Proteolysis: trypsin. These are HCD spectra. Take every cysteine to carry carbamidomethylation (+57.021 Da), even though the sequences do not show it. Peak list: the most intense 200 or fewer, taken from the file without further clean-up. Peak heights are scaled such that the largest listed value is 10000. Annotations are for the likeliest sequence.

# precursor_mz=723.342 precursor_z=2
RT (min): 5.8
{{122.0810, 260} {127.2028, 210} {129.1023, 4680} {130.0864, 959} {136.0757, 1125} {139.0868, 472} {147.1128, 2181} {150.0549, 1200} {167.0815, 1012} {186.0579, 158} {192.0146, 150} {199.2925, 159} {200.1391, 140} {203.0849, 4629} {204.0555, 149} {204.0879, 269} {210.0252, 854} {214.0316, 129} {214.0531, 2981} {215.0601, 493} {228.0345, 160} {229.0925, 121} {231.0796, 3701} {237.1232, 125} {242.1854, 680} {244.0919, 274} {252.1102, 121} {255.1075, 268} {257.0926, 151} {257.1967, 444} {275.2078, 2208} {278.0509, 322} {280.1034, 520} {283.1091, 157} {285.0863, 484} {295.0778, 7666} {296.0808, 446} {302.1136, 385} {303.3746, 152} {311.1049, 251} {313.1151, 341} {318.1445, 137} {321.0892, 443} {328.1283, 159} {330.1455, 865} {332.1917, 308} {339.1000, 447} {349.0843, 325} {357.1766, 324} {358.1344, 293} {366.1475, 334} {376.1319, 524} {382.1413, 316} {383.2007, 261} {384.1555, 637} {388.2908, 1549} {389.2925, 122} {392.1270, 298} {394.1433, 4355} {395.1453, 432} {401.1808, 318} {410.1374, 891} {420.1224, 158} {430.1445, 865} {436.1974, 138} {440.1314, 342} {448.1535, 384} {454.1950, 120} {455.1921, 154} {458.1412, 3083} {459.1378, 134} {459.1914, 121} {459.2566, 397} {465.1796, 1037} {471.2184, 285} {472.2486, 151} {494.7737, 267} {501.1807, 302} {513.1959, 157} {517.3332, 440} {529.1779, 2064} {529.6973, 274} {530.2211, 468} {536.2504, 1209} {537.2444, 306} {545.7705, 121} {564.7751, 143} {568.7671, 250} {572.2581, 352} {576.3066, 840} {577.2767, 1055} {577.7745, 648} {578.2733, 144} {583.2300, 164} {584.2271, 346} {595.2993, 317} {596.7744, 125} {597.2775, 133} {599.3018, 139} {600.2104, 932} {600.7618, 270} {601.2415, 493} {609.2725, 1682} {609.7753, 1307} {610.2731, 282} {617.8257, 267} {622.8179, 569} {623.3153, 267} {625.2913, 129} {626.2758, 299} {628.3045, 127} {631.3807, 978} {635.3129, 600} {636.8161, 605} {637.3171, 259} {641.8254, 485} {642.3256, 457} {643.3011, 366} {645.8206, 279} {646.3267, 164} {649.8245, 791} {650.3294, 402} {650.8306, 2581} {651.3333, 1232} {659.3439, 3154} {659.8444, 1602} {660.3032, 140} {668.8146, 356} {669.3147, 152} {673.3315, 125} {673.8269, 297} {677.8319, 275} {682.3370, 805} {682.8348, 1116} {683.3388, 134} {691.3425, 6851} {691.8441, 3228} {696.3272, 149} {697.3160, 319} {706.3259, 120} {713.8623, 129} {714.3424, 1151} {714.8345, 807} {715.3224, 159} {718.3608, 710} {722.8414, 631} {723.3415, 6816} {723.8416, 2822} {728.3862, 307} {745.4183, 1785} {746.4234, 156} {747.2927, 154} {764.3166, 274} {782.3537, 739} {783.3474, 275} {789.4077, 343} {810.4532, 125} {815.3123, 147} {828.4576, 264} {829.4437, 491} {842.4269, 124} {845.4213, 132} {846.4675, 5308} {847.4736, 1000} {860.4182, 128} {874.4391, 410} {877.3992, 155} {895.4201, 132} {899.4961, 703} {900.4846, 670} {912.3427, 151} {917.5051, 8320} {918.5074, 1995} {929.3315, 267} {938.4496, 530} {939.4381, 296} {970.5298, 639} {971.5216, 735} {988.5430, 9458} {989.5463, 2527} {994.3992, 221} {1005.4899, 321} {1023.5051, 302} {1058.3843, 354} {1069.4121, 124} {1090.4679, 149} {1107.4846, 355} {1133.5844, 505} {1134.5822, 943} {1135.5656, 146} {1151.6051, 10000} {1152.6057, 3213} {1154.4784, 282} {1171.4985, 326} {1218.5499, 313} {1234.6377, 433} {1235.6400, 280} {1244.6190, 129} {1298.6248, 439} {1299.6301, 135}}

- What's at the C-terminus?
  Lysine (K).

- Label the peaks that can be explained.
  129.1023 = y1-18 | 130.0864 = y1-17 | 136.0757 = imm Y | 147.1128 = y1 | 229.0925 = NN internal | 231.0796 = b2-64 | 242.1854 = LK internal | 244.0919 = NE internal | 257.1967 = y2-18 | 275.2078 = y2 | 283.1091 = M[Oxidation]Y-28 internal | 295.0778 = b2 | 296.0808 = b2+i | 311.1049 = M[Oxidation]Y internal | 357.1766 = NEL internal | 358.1344 = NNE internal | 382.1413 = M[Oxidation]YA internal | 388.2908 = y3 | 389.2925 = y3+i | 394.1433 = b3-64 | 395.1453 = b3-64+i | 401.1808 = ATNN internal | 430.1445 = a3 | 440.1314 = b3-18 | 458.1412 = b3 | 459.2566 = y8(2+) | 465.1796 = b4-64 | 471.2184 = NNEL internal | 494.7737 = y9(2+) | 501.1807 = a4 | 517.3332 = y4 | 529.1779 = b4 | 576.3066 = y10(2+) | 600.2104 = b5 | 617.8257 = y11-64(2+) | 631.3807 = y5 | 649.8245 = y11(2+) | 650.3294 = y11(2+)+i | 691.3425 = prec-64(2+) | 691.8441 = prec-64(2+)+i | 714.3424 = prec-18(2+) | 714.8345 = prec-17(2+) | 723.3415 = prec(2+) | 723.8416 = prec(2+)+i | 728.3862 = y6-17 | 745.4183 = y6 | 746.4234 = y6+i | 815.3123 = b7 | 828.4576 = y7-18 | 829.4437 = y7-17 | 846.4675 = y7 | 847.4736 = y7+i | 899.4961 = y8-18 | 900.4846 = y8-17 | 917.5051 = y8 | 918.5074 = y8+i | 970.5298 = y9-18 | 971.5216 = y9-17 | 988.5430 = y9 | 989.5463 = y9+i | 994.3992 = b9-64 | 1058.3843 = b9 | 1107.4846 = b10-64 | 1133.5844 = y10-18 | 1134.5822 = y10-17 | 1151.6051 = y10 | 1152.6057 = y10+i | 1234.6377 = y11-64 | 1235.6400 = y11-64+i

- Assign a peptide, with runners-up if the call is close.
  M[Oxidation]M[Oxidation]YAATNNELKK [0.99]

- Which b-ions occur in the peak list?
  b2, b3, b4, b5, b7 and b9.